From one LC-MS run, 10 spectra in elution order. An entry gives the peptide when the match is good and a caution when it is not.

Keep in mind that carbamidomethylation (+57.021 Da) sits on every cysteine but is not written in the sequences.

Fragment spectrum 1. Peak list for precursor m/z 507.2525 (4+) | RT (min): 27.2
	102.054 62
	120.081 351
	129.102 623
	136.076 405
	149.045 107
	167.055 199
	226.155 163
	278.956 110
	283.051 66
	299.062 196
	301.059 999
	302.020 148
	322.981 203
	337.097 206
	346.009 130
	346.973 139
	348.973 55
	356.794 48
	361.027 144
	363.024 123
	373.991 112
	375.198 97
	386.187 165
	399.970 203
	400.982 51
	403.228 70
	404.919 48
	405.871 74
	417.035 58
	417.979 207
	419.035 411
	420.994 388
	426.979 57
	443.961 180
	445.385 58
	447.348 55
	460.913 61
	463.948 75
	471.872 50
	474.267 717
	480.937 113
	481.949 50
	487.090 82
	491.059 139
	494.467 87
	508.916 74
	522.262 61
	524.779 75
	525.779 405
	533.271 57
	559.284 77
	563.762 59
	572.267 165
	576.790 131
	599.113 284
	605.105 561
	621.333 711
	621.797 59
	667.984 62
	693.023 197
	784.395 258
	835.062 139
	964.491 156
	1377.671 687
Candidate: PKCPKCDKEVYFAERV, probability 0.90
Calculated monoisotopic mass: 2024.9812 Da | Explained intensity: 25% | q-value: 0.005 | Organism: Mus musculus
Ions assigned: 102.054 [immonium E] | 120.081 [immonium F] | 136.076 [immonium Y] | 226.155 [b2+] | 386.187 [b3+] | 403.228 [y3+] | 474.267 [y4+] | 572.267 [b9++] | 621.333 [y5+] | 621.797 [b10++] | 784.395 [y6+]

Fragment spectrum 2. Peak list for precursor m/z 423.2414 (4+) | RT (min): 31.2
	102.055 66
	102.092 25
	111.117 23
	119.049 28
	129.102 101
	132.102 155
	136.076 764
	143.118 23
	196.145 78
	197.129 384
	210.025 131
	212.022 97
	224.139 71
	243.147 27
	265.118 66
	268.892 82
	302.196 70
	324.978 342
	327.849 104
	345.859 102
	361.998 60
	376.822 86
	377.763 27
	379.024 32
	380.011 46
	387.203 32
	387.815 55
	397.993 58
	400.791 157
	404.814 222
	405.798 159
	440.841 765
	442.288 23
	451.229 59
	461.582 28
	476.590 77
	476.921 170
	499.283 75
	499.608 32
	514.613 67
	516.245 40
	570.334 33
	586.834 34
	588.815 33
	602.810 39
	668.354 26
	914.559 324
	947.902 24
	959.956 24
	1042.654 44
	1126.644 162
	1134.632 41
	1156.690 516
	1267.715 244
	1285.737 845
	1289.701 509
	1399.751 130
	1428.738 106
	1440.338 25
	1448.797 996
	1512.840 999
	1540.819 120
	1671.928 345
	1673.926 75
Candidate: QLYENKPRRPYIL, probability 0.99
Calculated monoisotopic mass: 1688.9362 Da | Explained intensity: 41% | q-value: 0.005 | Organism: Mus musculus
Ions assigned: 102.055 [immonium E] | 132.102 [y1+] | 136.076 [immonium Y] | 224.139 [b2-H2O+] | 243.147 [internal NK] | 387.203 [b3-H2O+] | 516.245 [b4-H2O+] | 570.334 [y9-NH3++] | 914.559 [y7+] | 1042.654 [y8+] | 1156.690 [y9+] | 1267.715 [y10-H2O+] | 1285.737 [y10+] | 1428.738 [b11-NH3+] | 1448.797 [y11+] | 1540.819 [b12-H2O+]

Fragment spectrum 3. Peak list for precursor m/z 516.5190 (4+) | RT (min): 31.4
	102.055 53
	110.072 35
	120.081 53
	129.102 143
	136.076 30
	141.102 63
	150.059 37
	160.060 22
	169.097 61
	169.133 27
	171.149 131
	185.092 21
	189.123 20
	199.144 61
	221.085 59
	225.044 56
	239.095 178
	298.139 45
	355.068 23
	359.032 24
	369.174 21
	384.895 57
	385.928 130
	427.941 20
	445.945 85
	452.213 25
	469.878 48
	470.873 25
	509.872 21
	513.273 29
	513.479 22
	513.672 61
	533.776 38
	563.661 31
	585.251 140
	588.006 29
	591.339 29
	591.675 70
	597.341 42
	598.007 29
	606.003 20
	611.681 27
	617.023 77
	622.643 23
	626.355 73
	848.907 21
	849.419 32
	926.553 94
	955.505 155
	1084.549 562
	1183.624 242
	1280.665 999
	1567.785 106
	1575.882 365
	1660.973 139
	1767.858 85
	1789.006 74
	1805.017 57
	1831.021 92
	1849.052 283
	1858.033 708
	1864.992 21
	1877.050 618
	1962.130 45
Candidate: VVPAEATDPVEQRAQEAPR, probability 0.90
Calculated monoisotopic mass: 2062.0443 Da | Explained intensity: 38% | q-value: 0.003 | Organism: Mus musculus
Ions assigned: 102.055 [immonium E] | 171.149 [a2+] | 199.144 [b2+] | 298.139 [internal PAE] | 369.174 [internal PAEA] | 533.776 [y9-H2O++] | 585.251 [internal PAEATD] | 848.907 [y15++] | 955.505 [y8+] | 1084.549 [y9+] | 1183.624 [y10+] | 1280.665 [y11+] | 1567.785 [y14+] | 1767.858 [y16+]

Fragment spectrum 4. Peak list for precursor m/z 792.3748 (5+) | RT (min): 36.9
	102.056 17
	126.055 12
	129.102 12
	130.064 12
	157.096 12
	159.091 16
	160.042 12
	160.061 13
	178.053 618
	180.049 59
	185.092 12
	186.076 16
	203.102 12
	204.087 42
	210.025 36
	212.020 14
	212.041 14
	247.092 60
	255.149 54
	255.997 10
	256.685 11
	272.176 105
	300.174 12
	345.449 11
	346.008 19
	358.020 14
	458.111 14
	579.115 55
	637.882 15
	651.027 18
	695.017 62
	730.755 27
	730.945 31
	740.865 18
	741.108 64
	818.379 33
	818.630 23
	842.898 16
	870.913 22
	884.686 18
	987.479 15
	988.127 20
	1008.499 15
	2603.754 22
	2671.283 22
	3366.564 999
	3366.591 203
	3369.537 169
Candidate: no peptide assigned

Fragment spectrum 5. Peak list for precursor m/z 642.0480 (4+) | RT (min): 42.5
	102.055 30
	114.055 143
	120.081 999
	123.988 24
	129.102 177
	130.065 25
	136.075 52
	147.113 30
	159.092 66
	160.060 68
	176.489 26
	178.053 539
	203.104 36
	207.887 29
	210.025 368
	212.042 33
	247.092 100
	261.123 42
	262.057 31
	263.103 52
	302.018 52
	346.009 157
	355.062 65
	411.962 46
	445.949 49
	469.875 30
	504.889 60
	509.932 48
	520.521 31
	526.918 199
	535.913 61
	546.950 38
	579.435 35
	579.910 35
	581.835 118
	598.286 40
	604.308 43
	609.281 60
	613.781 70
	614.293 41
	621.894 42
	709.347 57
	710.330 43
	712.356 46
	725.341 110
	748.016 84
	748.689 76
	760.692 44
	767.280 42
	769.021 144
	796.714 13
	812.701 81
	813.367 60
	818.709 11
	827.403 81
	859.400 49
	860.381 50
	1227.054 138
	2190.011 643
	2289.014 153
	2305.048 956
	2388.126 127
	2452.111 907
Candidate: [Acetyl]-AFDGTWKVDRNENYEKFM[Oxidation]EK, probability 0.90
Calculated monoisotopic mass: 2564.1642 Da | Explained intensity: 56% | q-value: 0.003 | Organism: Mus musculus
Ions assigned: 102.055 [immonium E] | 114.055 [b1+] | 120.081 [immonium F] | 129.102 [y1-H2O+] | 136.075 [immonium Y] | 147.113 [y1+] | 159.092 [immonium W] | 261.123 [b2+] | 263.103 [internal FD] | 613.781 [y19++++] | 769.021 [y18+++] | 827.403 [y6+] | 859.400 [y13++] | 2190.011 [y17+] | 2305.048 [y18+] | 2388.126 [y19-CH4SO+] | 2452.111 [y19+]

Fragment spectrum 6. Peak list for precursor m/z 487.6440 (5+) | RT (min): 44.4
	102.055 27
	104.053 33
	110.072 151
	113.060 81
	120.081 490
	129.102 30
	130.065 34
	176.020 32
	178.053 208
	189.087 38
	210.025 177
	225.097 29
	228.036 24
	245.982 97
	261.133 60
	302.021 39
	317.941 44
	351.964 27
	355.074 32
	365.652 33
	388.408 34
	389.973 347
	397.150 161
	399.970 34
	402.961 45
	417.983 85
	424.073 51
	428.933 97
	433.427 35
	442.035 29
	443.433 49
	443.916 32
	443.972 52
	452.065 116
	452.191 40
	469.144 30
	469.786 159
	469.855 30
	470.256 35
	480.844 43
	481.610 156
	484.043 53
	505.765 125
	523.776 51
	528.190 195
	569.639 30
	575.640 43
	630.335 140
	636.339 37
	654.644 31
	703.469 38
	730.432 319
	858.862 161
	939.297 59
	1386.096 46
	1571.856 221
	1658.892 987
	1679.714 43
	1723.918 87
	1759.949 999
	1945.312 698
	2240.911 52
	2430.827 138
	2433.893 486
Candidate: HSDGMFTSELSRLQDSARLQR, probability 0.90
Calculated monoisotopic mass: 2433.1819 Da | Explained intensity: 47% | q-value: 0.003 | Organism: Mus musculus
Ions assigned: 102.055 [immonium E] | 104.053 [immonium M] | 110.072 [immonium H] | 120.081 [immonium F] | 189.087 [internal TS] | 225.097 [b2+] | 397.150 [b4+] | 443.916 [y11+++] | 481.610 [y12+++] | 484.043 [prec-H2O^5] | 528.190 [b5+] | 636.339 [y16+++] | 730.432 [y6+] | 1571.856 [y13+] | 1658.892 [y14+] | 1759.949 [y15+]

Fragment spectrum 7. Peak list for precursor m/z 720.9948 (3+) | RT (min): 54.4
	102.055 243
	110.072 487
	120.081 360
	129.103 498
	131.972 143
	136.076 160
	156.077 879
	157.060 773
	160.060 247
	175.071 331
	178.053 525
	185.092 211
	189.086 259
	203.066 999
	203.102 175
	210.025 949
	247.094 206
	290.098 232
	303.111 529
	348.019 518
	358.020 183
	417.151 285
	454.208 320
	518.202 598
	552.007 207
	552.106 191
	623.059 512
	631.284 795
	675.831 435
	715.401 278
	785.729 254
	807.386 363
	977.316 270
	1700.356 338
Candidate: SDSEEDVRALEADLLTNM[Oxidation]H, probability 0.90
Calculated monoisotopic mass: 2159.9641 Da | Explained intensity: 39% | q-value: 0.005 | Organism: Mus musculus
Ions assigned: 102.055 [immonium E] | 110.072 [immonium H] | 156.077 [y1+] | 175.071 [a2+] | 203.066 [b2+] | 290.098 [b3+] | 303.111 [y2+] | 417.151 [y3+] | 518.202 [y4+] | 631.284 [y5+]

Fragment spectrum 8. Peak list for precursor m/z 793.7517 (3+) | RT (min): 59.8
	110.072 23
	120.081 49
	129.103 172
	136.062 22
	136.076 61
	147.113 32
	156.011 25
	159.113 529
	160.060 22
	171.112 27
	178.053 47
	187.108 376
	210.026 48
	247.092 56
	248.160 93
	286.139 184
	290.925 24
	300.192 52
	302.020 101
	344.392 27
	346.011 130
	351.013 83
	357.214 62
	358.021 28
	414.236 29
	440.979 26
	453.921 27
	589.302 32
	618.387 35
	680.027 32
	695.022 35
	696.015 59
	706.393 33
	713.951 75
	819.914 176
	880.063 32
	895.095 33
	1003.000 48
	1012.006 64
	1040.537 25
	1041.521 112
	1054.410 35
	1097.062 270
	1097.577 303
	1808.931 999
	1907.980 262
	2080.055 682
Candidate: SVLGDVGITEVFSDRADLSGITK, probability 0.90
Calculated monoisotopic mass: 2378.2329 Da | Explained intensity: 73% | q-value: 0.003 | Organism: Bos taurus
Ions assigned: 120.081 [immonium F] | 129.103 [y1-H2O+] | 147.113 [y1+] | 159.113 [a2+] | 171.112 [internal LG] | 187.108 [b2+] | 248.160 [y2+] | 286.139 [internal LGD] | 300.192 [b3+] | 357.214 [b4+] | 618.387 [y6+] | 819.914 [y15++] | 1003.000 [y19-H2O++] | 1012.006 [y19++] | 1040.537 [y20++] | 1097.062 [y21++] | 1808.931 [y17+] | 1907.980 [y18+] | 2080.055 [y20+]

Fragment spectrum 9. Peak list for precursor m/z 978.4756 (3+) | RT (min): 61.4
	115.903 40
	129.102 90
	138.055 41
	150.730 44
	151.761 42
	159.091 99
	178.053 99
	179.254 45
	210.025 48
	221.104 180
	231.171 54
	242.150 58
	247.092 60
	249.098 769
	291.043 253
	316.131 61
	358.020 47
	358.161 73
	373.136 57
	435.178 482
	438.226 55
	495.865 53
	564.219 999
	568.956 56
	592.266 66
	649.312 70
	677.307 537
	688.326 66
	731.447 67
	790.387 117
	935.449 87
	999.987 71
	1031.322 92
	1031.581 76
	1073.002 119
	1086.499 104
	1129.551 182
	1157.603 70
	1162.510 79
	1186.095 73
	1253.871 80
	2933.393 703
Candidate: [Gln->pyro-Glu]-QHWEIIQEDILDNVNDKNEKEEVI, probability 0.90
Calculated monoisotopic mass: 2932.4090 Da | Explained intensity: 59% | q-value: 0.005 | Organism: Mus musculus
Ions assigned: 159.091 [immonium W] | 221.104 [a2+] | 231.171 [y2+] | 242.150 [internal IQ] | 249.098 [b2+] | 316.131 [internal WE] | 358.161 [internal EDI] | 373.136 [internal QED] | 435.178 [b3+] | 564.219 [b4+] | 649.312 [a5+] | 677.307 [b5+] | 790.387 [b6+] | 935.449 [y16-NH3++] | 999.987 [y17-NH3++] | 1162.510 [b9+]

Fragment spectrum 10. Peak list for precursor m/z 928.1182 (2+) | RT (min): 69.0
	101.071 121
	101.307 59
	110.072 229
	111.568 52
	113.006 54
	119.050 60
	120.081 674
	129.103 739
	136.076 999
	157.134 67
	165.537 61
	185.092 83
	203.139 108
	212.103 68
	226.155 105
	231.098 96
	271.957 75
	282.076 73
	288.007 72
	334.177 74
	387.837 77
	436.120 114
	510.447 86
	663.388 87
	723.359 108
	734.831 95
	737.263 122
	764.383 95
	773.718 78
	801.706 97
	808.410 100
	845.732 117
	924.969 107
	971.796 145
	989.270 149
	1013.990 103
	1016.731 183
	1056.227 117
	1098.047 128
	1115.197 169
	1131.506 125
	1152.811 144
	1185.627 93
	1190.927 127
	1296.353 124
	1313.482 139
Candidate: unassigned

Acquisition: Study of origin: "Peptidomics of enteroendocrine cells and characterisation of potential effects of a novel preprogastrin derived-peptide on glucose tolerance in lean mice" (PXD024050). This one is from Mus musculus. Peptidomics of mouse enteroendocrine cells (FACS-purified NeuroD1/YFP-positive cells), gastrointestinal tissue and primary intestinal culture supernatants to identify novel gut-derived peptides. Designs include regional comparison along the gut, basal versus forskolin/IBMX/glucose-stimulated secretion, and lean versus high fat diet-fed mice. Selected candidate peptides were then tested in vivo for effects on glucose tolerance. Which protease was used? None; the peptides were measured undigested. MS used: Q Exactive.